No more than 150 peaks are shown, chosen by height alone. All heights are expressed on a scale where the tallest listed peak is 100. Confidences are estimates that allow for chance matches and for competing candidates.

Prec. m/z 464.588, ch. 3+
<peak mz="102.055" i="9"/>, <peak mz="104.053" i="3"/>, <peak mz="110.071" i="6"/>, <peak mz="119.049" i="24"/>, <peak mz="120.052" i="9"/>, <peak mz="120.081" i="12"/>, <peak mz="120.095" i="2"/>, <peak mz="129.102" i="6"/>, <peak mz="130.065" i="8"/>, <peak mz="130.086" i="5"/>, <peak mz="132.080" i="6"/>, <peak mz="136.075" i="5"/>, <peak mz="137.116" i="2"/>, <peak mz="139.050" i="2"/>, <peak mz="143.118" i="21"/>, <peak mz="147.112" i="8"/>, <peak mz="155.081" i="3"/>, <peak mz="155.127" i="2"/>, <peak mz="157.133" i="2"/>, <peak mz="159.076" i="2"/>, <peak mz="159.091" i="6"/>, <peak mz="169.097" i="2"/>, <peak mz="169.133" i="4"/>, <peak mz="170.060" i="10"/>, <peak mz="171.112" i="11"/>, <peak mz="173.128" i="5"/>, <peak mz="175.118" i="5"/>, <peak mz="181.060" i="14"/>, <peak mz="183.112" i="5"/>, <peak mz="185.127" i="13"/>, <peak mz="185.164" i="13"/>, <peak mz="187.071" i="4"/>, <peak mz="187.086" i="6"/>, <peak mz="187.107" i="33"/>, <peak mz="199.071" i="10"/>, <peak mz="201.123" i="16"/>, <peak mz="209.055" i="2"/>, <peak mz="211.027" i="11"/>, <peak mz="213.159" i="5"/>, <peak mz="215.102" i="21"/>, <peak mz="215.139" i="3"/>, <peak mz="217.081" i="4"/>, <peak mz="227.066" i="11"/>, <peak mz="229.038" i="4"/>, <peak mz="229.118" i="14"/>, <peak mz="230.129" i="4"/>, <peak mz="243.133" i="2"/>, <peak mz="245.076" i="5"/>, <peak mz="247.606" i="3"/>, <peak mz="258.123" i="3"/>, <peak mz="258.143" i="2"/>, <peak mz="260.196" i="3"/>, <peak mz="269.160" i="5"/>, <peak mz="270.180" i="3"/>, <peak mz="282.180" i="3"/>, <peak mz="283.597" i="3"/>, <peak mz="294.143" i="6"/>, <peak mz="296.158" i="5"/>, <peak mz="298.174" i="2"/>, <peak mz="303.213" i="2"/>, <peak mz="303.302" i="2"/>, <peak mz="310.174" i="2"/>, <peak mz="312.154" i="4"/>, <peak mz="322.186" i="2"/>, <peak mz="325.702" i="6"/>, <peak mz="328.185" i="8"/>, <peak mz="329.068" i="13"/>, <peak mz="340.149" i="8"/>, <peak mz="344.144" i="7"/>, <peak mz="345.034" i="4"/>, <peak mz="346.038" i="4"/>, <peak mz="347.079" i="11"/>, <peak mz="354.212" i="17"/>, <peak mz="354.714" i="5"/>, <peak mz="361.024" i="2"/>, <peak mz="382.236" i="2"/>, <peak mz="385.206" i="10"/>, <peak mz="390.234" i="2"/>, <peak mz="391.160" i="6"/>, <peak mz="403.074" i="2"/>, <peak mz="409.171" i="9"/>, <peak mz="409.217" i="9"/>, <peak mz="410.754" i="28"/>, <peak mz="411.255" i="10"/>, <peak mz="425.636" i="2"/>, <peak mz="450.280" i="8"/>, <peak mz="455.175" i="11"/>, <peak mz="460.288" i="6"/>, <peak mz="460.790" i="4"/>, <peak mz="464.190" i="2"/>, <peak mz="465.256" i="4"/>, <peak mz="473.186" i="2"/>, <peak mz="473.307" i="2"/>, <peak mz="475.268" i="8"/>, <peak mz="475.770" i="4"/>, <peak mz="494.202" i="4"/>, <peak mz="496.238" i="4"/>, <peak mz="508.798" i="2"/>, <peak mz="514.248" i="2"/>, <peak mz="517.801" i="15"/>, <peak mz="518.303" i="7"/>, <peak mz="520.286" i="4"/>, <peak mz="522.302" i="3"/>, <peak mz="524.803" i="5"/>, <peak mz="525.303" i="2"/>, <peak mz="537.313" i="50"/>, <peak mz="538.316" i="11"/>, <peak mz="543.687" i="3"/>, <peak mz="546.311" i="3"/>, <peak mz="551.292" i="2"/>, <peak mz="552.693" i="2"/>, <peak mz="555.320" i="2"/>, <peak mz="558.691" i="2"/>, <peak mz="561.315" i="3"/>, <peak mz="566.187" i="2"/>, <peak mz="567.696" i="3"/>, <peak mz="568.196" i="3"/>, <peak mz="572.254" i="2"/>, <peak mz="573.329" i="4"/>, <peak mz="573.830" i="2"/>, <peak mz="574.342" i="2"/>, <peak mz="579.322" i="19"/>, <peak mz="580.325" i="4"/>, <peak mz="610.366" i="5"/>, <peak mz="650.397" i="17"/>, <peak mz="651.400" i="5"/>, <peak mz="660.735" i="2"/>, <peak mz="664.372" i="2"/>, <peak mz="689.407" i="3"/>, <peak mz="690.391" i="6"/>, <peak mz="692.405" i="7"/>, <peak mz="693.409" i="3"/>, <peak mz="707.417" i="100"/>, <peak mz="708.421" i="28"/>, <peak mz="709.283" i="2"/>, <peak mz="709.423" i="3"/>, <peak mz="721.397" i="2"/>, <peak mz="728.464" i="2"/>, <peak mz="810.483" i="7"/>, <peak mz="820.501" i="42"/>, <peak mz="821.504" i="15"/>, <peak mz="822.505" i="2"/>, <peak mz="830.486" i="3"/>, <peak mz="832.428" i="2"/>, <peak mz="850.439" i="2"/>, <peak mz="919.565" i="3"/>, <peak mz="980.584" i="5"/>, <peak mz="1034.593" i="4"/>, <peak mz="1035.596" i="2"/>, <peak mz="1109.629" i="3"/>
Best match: EDLDVLGLSFRK
Certainty: confident, 99%
Formula: C62H102N16O20
Theoretical neutral mass: 1390.7456 Da
Bond coverage: 10 of 11
Organism: Homo sapiens
Neutral mass: 1390.742 Da
Order not fixed by the main ion series: E1-D2
Identified fragments:
| m/z | ion |
|---|---|
| 102.06 | a1 |
| 120.08 | imm F |
| 129.10 | y1-H2O |
| 130.09 | y1-NH3 |
| 143.12 | LG-CO internal |
| 147.11 | y1 |
| 171.11 | LG internal |
| 173.13 | LS-CO internal |
| 183.11 | LS-H2O internal |
| 185.16 | VL-CO internal |
| 187.11 | DV-CO internal |
| 201.12 | LS internal |
| 213.16 | VL internal |
| 215.10 | DV internal |
| 217.08 | a2 |
| 227.07 | b2-H2O |
| 229.12 | DL internal |
| 245.08 | b2 |
| 258.14 | GLS internal |
| 269.16 | y4 2+ |
| 270.18 | VLG internal |
| 303.21 | y2 |
| 325.70 | y5 2+ |
| 328.19 | LDV internal |
| 340.15 | b3-H2O |
| 344.14 | DLD internal |
| 354.21 | y6 2+ |
| 354.71 | y6 2+ iso1 |
| 385.21 | DVLG internal |
| 410.75 | y7 2+ |
| 411.26 | y7 2+ iso1 |
| 450.28 | y3 |
| 455.18 | b4-H2O |
| 460.29 | y8 2+ |
| 460.79 | y8 2+ iso1 |
| 473.19 | b4 |
| 508.80 | y9-H2O 2+ |
| 517.80 | y9 2+ |
| 518.30 | y9 2+ iso1 |
| 520.29 | y4-NH3 |
| 537.31 | y4 |
| 538.32 | y4 iso1 |
| 572.25 | b5 |
| 574.34 | y10 2+ |
| 650.40 | y5 |
| 651.40 | y5 iso1 |
| 689.41 | y6-H2O |
| 690.39 | y6-NH3 |
| 707.42 | y6 |
| 708.42 | y6 iso1 |
| 709.42 | y6 iso2 |
| 820.50 | y7 |
| 821.50 | y7 iso1 |
| 822.51 | y7 iso2 |
| 919.57 | y8 |
| 1034.59 | y9 |
| 1035.60 | y9 iso1 |

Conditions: Sample organism: Homo sapiens. Sample details: strain: HEK293; material: cells; extract: total proteome; method: SILAC labelling; fraction: 07. Enzymatic digestion was performed using trypsin. Fragmentation = HCD.